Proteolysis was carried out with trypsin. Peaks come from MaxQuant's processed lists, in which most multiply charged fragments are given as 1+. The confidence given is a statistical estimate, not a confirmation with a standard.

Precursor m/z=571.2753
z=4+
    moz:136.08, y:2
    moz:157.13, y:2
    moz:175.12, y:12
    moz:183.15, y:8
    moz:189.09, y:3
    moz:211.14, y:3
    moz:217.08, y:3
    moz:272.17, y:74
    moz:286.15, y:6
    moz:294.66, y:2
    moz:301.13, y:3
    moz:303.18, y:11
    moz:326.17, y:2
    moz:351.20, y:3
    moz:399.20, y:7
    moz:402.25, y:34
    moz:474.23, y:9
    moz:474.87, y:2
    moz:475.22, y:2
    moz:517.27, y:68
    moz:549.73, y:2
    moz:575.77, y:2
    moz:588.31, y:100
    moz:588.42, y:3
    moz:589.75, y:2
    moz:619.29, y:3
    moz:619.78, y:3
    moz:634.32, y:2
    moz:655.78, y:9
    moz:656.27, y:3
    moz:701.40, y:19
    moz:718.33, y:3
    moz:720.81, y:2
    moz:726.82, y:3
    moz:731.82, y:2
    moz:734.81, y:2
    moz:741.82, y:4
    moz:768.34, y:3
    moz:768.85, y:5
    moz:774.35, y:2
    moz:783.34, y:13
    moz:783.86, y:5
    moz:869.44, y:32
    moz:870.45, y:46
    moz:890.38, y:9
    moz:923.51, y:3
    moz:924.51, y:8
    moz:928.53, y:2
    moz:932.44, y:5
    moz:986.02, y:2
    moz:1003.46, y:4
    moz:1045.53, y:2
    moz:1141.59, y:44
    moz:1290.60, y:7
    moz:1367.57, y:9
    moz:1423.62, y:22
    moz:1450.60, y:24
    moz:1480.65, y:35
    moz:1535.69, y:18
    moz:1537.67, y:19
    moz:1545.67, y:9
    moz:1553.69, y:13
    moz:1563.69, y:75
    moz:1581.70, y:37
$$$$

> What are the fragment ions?
175.12 [y1 +R] | 303.18 [y2 +Q] | 402.25 [y3 +V] | 517.27 [y4 +D] | 588.31 [y5 +A] | 294.66 [y5++] | 701.40 [y6 +L] | 351.20 [y6++] | 1045.53 [y10] | 211.14 [b2 +LP] | 326.17 [b3 +D] | 1003.46 [b10] | 575.77 [b11++ +F] | 619.29 [b12++ +S] | 1423.62 [b14 +AD] | 475.22 [b14+++] | 1480.65 [b15 +G] | 1581.70 [b16 +T] | 286.15 [y2-NH3] | 1290.60 [b13-H2O] | 731.82 [b15-H2O++] | 1563.69 [b16-H2O] | 183.15 [a2] | 1553.69 [a16]

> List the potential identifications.
LPDGSSHTAHFSADGTLADVQR
Certainty: 99%
Also possible: nothing close